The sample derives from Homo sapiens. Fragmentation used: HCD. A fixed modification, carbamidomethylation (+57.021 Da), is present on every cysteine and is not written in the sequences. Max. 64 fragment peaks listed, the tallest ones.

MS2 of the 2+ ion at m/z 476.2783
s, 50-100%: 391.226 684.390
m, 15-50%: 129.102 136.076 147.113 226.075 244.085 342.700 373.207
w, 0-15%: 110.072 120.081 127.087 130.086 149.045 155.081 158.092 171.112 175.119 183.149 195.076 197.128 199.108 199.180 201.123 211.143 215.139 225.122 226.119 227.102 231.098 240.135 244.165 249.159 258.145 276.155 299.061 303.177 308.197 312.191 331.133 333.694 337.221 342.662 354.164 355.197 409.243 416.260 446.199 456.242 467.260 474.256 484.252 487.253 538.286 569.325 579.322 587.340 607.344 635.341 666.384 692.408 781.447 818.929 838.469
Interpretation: LGPPLTPEK
Reliability: 0.99
Not ruled out: none close
Modified residues: none | Monoisotopic mass: 950.5437 Da | Explained intensity: 70% | Protein match: Zinc finger and BTB domain-containing protein 46 (ZBTB46, Q86UZ6) | Location: 349-357 | Organism: Homo sapiens | Residues the ladder does not order: none
Peak identities: {"int. GP-CO": 127.087, "y1-H2O": 129.102, "y1-NH3": 130.086, "y1": 147.113, "int. GP": 155.081, "b2": 171.112, "int. PL-CO": 183.149, "int. LT-H2O": 197.128, "int. TP": 199.108, "int. PL": 211.143, "int. LT": 215.139, "int. PE": 227.102, "y2-H2O": 258.145, "y2": 276.155, "int. PPL": 308.197, "int. PLT": 312.191, "y6-H2O++": 333.694, "y6++": 342.700, "y3-H2O": 355.197, "y3": 373.207, "y7++": 391.226, "int. PPLT": 409.243, "y4-H2O": 456.242, "y4": 474.256, "int. PLTPE": 538.286, "y5-H2O": 569.325, "y5": 587.340, "int. PPLTPE": 635.341, "y6-H2O": 666.384, "y6": 684.390, "y7": 781.447, "y8": 838.469}